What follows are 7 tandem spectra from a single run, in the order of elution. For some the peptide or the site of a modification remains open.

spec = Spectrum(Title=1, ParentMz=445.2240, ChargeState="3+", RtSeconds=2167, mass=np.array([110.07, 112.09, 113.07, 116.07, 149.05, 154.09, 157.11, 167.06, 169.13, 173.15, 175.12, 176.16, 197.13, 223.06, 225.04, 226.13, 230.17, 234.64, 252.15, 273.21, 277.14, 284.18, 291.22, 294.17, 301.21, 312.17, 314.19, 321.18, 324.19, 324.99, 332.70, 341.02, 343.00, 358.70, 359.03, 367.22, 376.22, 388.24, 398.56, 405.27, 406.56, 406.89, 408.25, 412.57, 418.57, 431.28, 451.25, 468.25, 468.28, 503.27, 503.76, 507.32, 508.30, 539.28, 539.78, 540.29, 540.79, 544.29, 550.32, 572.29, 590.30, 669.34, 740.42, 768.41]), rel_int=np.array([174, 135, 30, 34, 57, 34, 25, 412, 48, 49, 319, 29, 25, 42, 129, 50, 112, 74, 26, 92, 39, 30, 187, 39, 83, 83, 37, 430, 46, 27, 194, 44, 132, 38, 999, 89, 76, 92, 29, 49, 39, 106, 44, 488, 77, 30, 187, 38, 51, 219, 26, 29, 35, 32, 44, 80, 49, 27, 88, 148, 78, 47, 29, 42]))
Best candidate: (tmt)-ASDS(ph)PVHRR 0.99
Calculated monoisotopic mass: 1332.6503 Da
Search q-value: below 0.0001
What each peak is: {"175.12": "y(1)", "468.28": "y(3)", "234.64": "y(3)++", "284.18": "y(4)++", "332.70": "y(5)++", "301.21": "b(1)", "388.24": "b(2)", "503.27": "b(3)", "157.11": "y(1)-H2O", "314.19": "y(2)-NH3", "451.25": "y(3)-NH3", "226.13": "y(3)-NH3++", "550.32": "y(4)-NH3", "324.19": "y(5)-NH3++", "367.22": "y(6)-H3PO4++", "468.25": "y(8)-H3PO4++", "572.29": "b(4)-H3PO4", "669.34": "b(5)-H3PO4", "768.41": "b(6)-H3PO4", "273.21": "a(1)", "412.57": "precursor-H3PO4+++", "110.07": "immonium H", "112.09": "immonium R-NH3", "230.17": "whole tag"}

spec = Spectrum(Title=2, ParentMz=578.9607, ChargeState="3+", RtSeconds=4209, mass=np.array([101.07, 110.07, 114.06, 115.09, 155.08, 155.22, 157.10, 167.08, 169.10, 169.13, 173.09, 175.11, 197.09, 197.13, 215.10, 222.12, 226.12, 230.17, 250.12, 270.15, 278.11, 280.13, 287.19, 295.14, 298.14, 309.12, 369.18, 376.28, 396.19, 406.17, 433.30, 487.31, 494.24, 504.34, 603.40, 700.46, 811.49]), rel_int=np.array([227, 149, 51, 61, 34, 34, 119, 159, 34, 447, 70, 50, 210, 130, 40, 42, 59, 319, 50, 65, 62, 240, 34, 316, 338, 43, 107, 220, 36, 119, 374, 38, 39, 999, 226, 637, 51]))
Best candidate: (ac)-ATTAQQS(ph)PQPVAGK(tmt) 0.85 / (ac)-ATT(ph)AQQSPQPVAGK(tmt) 0.10
These differ only in where the modification sits.
Calculated monoisotopic mass: 1733.8552 Da
What each peak is (top candidate): {"376.28": "y(1)", "433.30": "y(2)", "504.34": "y(3)", "603.40": "y(4)", "700.46": "y(5)", "114.06": "b(1)", "215.10": "b(2)", "487.31": "y(3)-NH3", "811.49": "y(6)-NH3", "197.09": "b(2)-H2O", "298.14": "b(3)-H2O", "369.18": "b(4)-H2O", "155.08": "int(TA-H2O)", "169.13": "int(PV-CO)", "173.09": "int(TA)", "197.13": "int(PV)", "226.12": "int(PQ)", "101.07": "immonium Q", "230.17": "whole tag"}

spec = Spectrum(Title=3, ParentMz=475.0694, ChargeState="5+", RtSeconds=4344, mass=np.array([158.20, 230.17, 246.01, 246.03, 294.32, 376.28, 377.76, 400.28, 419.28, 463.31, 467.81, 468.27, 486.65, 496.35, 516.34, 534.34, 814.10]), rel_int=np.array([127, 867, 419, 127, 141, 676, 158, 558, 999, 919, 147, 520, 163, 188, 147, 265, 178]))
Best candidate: (tmt)-VAVVRT(ph)PPK(tmt)SPS(ph)ASK(tmt) 0.55 / (tmt)-VAVVRT(ph)PPK(tmt)S(ph)PSASK(tmt) 0.40
These differ only in where the modification sits.
What each peak is (top candidate): {"376.28": "y(1)", "463.31": "y(2)", "534.34": "y(3)", "400.28": "b(2)", "377.76": "b(5)++", "468.27": "b(6)++", "516.34": "y(3)-H2O", "419.28": "b(6)-H3PO4++", "467.81": "b(7)-H3PO4++", "230.17": "whole tag"}

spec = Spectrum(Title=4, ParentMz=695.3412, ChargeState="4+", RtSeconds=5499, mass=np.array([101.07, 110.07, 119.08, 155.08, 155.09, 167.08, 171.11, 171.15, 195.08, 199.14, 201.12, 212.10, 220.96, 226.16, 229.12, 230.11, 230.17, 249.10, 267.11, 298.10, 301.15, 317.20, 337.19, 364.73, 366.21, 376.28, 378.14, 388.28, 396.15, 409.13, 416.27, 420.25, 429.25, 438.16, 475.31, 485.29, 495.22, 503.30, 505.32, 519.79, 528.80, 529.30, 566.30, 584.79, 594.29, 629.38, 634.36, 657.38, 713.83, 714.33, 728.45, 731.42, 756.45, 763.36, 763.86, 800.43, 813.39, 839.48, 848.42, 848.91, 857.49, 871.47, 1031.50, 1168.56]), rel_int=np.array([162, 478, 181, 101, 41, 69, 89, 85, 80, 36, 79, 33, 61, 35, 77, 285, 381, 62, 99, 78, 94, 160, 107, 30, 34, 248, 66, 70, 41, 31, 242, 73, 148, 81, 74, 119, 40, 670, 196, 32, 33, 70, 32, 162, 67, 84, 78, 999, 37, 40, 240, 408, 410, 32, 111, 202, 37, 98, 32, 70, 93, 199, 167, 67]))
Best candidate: (tmt)-SVSPGVTQAVVEEHC(cam)AS(ph)PEEK(tmt) 0.99
Calculated monoisotopic mass: 2777.3349 Da
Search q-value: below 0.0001
What each peak is: {"376.28": "y(1)", "505.32": "y(2)", "634.36": "y(3)", "731.42": "y(4)", "366.21": "y(4)++", "317.20": "b(1)", "416.27": "b(2)", "503.30": "b(3)", "657.38": "b(5)", "756.45": "b(6)", "857.49": "b(7)", "800.43": "y(5)-H3PO4", "871.47": "y(6)-H3PO4", "1031.50": "y(7)-H3PO4", "1168.56": "y(8)-H3PO4", "584.79": "y(8)-H3PO4++", "713.83": "y(10)-H3PO4++", "763.36": "y(11)-H3PO4++", "848.42": "y(13)-H3PO4++", "485.29": "b(3)-H2O", "839.48": "b(7)-H2O", "388.28": "a(2)", "475.31": "a(3)", "629.38": "a(5)", "728.45": "a(6)", "155.08": "int(PG)", "171.11": "int(AV)", "171.15": "int(VV-CO)", "199.14": "int(VV)", "201.12": "int(VT)", "212.10": "int(TQ-H2O)", "229.12": "int(VE)", "230.11": "int(TQ)", "249.10": "int(EH-H2O)", "267.11": "int(EH)", "298.10": "int(HC(cam))", "301.15": "int(TQA)", "378.14": "int(EEH-H2O)", "396.15": "int(EEH)", "495.22": "int(VEEH)", "101.07": "immonium Q", "110.07": "immonium H", "230.17": "whole tag", "714.33": "y(10)-H3PO4++ M+1"}

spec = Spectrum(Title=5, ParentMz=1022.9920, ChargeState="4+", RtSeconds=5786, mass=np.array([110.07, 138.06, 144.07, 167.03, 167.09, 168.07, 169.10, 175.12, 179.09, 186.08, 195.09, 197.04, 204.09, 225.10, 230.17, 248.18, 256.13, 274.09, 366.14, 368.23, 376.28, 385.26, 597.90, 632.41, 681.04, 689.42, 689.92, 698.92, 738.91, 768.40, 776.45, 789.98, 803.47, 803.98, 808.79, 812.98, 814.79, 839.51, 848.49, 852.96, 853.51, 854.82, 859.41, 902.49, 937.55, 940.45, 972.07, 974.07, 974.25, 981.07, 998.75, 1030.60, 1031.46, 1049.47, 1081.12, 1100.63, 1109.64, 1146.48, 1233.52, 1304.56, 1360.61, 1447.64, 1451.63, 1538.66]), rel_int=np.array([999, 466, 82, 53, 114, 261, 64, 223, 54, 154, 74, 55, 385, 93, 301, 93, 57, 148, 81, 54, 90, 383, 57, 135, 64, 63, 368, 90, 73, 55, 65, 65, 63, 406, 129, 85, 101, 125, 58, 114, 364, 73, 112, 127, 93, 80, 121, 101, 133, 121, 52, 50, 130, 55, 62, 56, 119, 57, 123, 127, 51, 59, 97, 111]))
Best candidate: (tmt)-SK(tmt)K(tmt)YS(ph)DVEVPASVTGHSFASDGDSGTC(cam)S(ph)PLR 0.55 / (tmt)-S(ph)K(tmt)K(tmt)YSDVEVPASVTGHSFASDGDSGTC(cam)S(ph)PLR 0.20 / (tmt)-SK(tmt)K(tmt)YS(ph)DVEVPASVTGHSFASDGDS(ph)GTC(cam)SPLR 0.10 / (tmt)-SK(tmt)K(tmt)YS(ph)DVEVPASVTGHSFASDGDSGT(ph)C(cam)SPLR 0.05
These differ only in where the modification sits.
What each peak is (top candidate): {"175.12": "y(1)", "385.26": "y(3)", "597.90": "b(4)++", "738.91": "b(6)++", "852.96": "b(8)++", "902.49": "b(9)++", "368.23": "y(3)-NH3", "859.41": "y(8)-H3PO4", "1031.46": "y(10)-H3PO4", "1146.48": "y(11)-H3PO4", "1233.52": "y(12)-H3PO4", "1304.56": "y(13)-H3PO4", "1451.63": "y(14)-H3PO4", "1538.66": "y(15)-H3PO4", "632.41": "b(5)-H3PO4++", "689.92": "b(6)-H3PO4++", "803.98": "b(8)-H3PO4++", "853.51": "b(9)-H3PO4++", "937.55": "b(11)-H3PO4++", "981.07": "b(12)-H3PO4++", "1030.60": "b(13)-H3PO4++", "1081.12": "b(14)-H3PO4++", "1109.64": "b(15)-H3PO4++", "167.09": "int(GH-CO)", "169.10": "int(PA)", "195.09": "int(GH)", "225.10": "int(HS)", "256.13": "int(PAS)", "110.07": "immonium H", "230.17": "whole tag"}

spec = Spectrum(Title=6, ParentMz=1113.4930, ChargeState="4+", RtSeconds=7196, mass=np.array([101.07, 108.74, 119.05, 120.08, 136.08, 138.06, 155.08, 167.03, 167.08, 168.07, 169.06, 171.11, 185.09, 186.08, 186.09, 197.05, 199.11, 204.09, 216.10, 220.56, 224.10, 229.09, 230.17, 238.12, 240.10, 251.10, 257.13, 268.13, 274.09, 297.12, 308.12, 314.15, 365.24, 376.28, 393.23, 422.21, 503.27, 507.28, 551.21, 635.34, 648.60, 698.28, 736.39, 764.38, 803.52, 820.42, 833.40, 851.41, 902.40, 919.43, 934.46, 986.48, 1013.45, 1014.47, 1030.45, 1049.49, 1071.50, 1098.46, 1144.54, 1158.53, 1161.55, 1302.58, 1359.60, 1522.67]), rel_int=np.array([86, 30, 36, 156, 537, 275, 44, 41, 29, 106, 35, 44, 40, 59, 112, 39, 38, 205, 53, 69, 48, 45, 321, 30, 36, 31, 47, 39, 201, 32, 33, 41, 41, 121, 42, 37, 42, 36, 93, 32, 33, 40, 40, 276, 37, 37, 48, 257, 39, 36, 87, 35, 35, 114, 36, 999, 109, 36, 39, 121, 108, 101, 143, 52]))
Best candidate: (tmt)-YNQESYGSSGGYSQQANLGPTS(ph)DEFGQQPSGPTSFNNQI 0.40 / (tmt)-YNQESYGSSGGYSQQANLGPT(ph)SDEFGQQPSGPTSFNNQI 0.25 / (tmt)-YNQESYGSSGGYS(ph)QQANLGPTSDEFGQQPSGPTSFNNQI 0.15
These differ only in where the modification sits.
What each peak is (top candidate): {"1161.55": "y(11)", "393.23": "b(1)", "507.28": "b(2)", "635.34": "b(3)", "764.38": "b(4)", "851.41": "b(5)", "1014.47": "b(6)", "1071.50": "b(7)", "1158.53": "b(8)", "1302.58": "b(10)", "1359.60": "b(11)", "1522.67": "b(12)", "1144.54": "y(11)-NH3", "833.40": "b(5)-H2O", "365.24": "a(1)", "736.39": "a(4)", "986.48": "a(6)", "308.12": "int(SYG)", "314.15": "int(QAN)", "101.07": "immonium Q", "120.08": "immonium F", "136.08": "immonium Y", "230.17": "whole tag"}

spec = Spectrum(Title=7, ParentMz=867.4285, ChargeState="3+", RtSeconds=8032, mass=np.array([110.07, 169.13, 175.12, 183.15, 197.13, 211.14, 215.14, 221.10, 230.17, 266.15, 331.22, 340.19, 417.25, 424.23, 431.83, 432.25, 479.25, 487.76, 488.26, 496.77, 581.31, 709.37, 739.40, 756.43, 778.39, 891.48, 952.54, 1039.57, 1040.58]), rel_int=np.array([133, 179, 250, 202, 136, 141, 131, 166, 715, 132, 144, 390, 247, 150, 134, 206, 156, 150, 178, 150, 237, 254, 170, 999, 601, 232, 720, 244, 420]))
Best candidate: (tmt)-TSYQS(ph)LTELNDSPVPLELER 0.85 / (tmt)-TSYQSLT(ph)ELNDSPVPLELER 0.10
These differ only in where the modification sits.
Calculated monoisotopic mass: 2599.2621 Da
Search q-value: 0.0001
What each peak is (top candidate): {"175.12": "y(1)", "417.25": "y(3)", "756.43": "y(6)", "952.54": "y(8)", "1039.57": "y(9)", "331.22": "b(1)", "581.31": "b(3)", "709.37": "b(4)", "739.40": "y(6)-NH3", "778.39": "b(5)-H3PO4", "891.48": "b(6)-H3PO4", "169.13": "int(PV-CO)", "183.15": "int(PL-CO)", "197.13": "int(PV)", "211.14": "int(PL)", "215.14": "int(LT)", "340.19": "int(PLE)", "230.17": "whole tag"}

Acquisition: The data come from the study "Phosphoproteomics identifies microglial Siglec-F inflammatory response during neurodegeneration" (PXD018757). Source organism: Mus musculus. Sample conditions: method: TMT labelled, phosphopeptide enrichment, LC-MS/MS. For digestion, trypsin was used. For these spectra the fragmentation method was HCD.